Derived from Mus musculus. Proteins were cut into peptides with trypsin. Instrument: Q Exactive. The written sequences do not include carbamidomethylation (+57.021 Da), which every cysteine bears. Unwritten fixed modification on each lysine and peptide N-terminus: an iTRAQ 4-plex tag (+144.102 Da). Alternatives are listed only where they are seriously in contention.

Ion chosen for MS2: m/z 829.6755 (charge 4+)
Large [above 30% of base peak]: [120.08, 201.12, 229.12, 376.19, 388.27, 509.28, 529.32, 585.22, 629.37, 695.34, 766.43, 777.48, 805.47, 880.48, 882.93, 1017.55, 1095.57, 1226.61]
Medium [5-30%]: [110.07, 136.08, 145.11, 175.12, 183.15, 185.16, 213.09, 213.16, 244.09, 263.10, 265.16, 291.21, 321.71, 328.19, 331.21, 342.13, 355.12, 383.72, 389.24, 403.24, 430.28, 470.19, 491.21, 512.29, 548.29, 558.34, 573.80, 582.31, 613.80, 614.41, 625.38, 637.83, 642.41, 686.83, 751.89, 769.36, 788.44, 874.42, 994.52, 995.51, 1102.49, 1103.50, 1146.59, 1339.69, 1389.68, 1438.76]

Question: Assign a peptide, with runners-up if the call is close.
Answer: LRDLYPDEQDLFDIVLMTNNHAQVGVR, probability 99%

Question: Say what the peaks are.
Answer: [(695.34, "b10++"), (805.47, "b5"), (509.28, "b7++"), (1017.55, "b7"), (629.37, "y6"), (777.48, "a5"), (120.08, "immonium F"), (529.32, "b3"), (376.19, "int DLF"), (201.12, "int DL-CO"), (880.48, "y8"), (1095.57, "y10"), (229.12, "int DL"), (882.93, "b13++"), (766.43, "y7"), (1226.61, "y11"), (585.22, "int PDEQD"), (175.12, "y1"), (136.08, "immonium Y"), (642.41, "b4"), (558.34, "y5"), (265.16, "b3++"), (213.09, "int PD"), (403.24, "b5++"), (331.21, "y3"), (994.52, "y9"), (1339.69, "y12"), (1389.68, "b10"), (213.16, "int IV"), (328.19, "int DIV"), (263.10, "int FD"), (573.80, "b8++"), (1146.59, "b8"), (686.83, "b10-NH3++"), (185.16, "int IV-CO"), (625.38, "b4-NH3"), (430.28, "y4"), (342.13, "int PDE"), (751.89, "b11++"), (512.29, "b3-NH3"), (110.07, "immonium H"), (637.83, "b9++"), (788.44, "b5-NH3"), (614.41, "a4"), (470.19, "int PDEQ"), (145.11, "cleaved tag"), (244.09, "int QD"), (321.71, "b4++"), (491.21, "int DLFD"), (548.29, "y10++"), (1438.76, "y13"), (383.72, "y7++"), (874.42, "b13-NH3++"), (613.80, "y11++")]

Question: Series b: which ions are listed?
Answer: b3, b4, b5, b7, b8, b9, b10, b11 and b13.

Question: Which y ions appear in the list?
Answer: y1, y3, y4, y5, y6, y7, y8, y9, y10, y11, y12 and y13.

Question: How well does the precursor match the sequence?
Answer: Using the theoretical m/z of 829.6783, one obtains an error of -3.3 ppm.

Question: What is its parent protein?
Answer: Cytosolic 5'-nucleotidase 1B (Nt5c1b, Q91YE9), residues 327 to 353.